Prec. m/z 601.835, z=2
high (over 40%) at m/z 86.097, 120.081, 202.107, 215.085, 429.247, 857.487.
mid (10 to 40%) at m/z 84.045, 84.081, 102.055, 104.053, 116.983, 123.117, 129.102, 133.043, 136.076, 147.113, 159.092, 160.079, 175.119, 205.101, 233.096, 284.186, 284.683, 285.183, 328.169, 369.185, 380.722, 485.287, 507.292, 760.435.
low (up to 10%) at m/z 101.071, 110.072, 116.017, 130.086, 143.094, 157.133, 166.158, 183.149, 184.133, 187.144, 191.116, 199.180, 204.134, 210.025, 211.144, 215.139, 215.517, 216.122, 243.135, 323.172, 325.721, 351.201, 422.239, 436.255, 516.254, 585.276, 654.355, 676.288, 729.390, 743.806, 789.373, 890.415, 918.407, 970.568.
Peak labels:
- 84.045: immonium Q-NH3
- 84.081: immonium K-NH3
- 86.097: immonium L/I
- 101.071: immonium Q
- 104.053: immonium M
- 120.081: immonium F
- 129.102: y1-H2O
- 130.086: y1-NH3
- 147.113: y1
- 183.149: LP-CO internal
- 187.144: TL-CO internal
- 204.134: y2
- 205.101: a2
- 211.144: LP internal
- 215.085: b2-H2O
- 215.139: TL internal
- 233.096: b2
- 323.172: PPQ internal
- 328.169: b3-H2O
- 351.201: y3
- 380.722: y7++
- 422.239: y4
- 429.247: y8++
- 436.255: LPPQ internal
- 507.292: PPQLA internal
- 760.435: y7
- 857.487: y8
- 970.568: y9
Peptide: MTLPPQLAFGK
ID confidence: confident
Next best: none in contention
Elemental formula: C56H91N13O14S | Intensity explained: 63% | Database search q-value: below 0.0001 | Protein match: peptidylprolyl isomerase (FKB9, D8LJL8) | Location: 162-172 | Precursor neutral mass: 1201.655 Da

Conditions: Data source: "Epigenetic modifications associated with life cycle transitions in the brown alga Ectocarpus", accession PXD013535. Sample organism: Ectocarpus siliculosus. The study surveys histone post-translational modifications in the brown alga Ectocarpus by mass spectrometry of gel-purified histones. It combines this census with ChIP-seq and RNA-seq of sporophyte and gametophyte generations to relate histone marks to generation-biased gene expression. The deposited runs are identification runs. Sample details: strain: Ec32; material: histones from isolated nuclei; extract: acid-extracted histones, SDS-PAGE gel band, protease digest. The peptides result from digestion with trypsin. The fragmentation method was HCD, and the measurements were made on Q Exactive HF-X.